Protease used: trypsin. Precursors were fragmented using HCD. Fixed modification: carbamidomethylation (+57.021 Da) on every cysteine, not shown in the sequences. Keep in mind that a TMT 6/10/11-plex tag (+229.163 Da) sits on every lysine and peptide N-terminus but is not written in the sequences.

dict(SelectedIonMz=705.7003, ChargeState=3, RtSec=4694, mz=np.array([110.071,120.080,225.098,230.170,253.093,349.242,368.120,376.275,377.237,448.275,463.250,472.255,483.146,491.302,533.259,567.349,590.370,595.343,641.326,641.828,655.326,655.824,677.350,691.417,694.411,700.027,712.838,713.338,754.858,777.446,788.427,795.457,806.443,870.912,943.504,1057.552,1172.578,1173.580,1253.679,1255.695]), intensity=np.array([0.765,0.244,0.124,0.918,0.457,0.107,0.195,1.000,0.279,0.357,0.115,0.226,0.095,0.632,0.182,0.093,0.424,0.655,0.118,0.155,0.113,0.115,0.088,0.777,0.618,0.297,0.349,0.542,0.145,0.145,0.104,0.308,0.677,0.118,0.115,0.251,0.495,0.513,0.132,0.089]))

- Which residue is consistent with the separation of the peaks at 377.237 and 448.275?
  With a residue mass of 71.037, alanine (A) matches the gap of 71.038.

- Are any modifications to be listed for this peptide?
  No reportable modification.

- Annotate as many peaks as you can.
  m/z 376.275: y1 +K
m/z 491.302: y2 +D
m/z 590.370: y3 +V
m/z 691.417: y4 +T
m/z 806.443: y5 +D
m/z 943.504: y6 +H
m/z 472.255: y6++
m/z 377.237: b1 +F
m/z 448.275: b2 +A
m/z 595.343: b3 +F
m/z 694.411: b4 +V
m/z 795.457: b5 +T
m/z 1057.552: b7 +FD
m/z 1172.578: b8 +D
m/z 655.326: b9++ +H
m/z 712.838: b10++ +D
m/z 788.427: y5-H2O
m/z 463.250: y6-H2O++
m/z 777.446: b5-H2O
m/z 349.242: a1
m/z 567.349: a3
m/z 700.027: precursor-NH3+++
m/z 225.098: int. DH-CO
m/z 253.093: int. DH
m/z 368.120: int. DDH
m/z 483.146: int. DDHD
m/z 110.071: Imm-H
m/z 120.080: Imm-F
m/z 230.170: cleaved tag
m/z 655.824: b9++ M+1
m/z 713.338: b10++ M+1
m/z 1173.580: b8 M+1

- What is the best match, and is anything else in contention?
  FAFVTFDDHDTVDK (confidence 99%)

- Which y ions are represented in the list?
  y1, y2, y3, y4, y5 and y6.